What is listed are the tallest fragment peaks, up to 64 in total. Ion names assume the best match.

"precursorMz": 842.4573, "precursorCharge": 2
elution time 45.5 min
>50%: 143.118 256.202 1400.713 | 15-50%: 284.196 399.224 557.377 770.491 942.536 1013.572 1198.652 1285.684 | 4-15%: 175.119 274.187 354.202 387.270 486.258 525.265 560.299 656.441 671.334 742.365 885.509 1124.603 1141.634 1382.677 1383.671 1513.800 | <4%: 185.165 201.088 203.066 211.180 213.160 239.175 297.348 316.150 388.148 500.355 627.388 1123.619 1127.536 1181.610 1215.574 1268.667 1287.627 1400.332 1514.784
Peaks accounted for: 175.119: y1, 274.187: y2, 387.270: y3, 500.355: y4, 557.377: y5, 656.441: y6, 770.491: y7, 885.509: y8, 942.536: y9, 1013.572: y10, 1141.634: y11, 1198.652: y12, 1285.684: y13, 1400.713: y14, 1513.800: y15, 284.196: b2, 399.224: b3, 486.258: b4, 671.334: b6, 742.365: b7, 1127.536: b11, 1123.619: y11-H2O, 1124.603: y11-NH3, 1268.667: y13-NH3, 1383.671: y14-NH3, 525.265: b5-H2O, 143.118: a1, 256.202: a2, 185.165: int LV-CO, 203.066: int DS, 213.160: int LV, 316.150: int LDS, 388.148: int DSGQ
Leading candidate: [+57.0215]-LLDSGQAGDNVGLLVR (confidence 75%)
Precursor neutral mass: 1682.900 Da

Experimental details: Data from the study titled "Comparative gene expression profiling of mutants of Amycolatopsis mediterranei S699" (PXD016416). Sample: Amycolatopsis mediterranei S699. Sample conditions: material: cells. The protein sample was treated with trypsin for digestion. Instrument of acquisition: Q Exactive.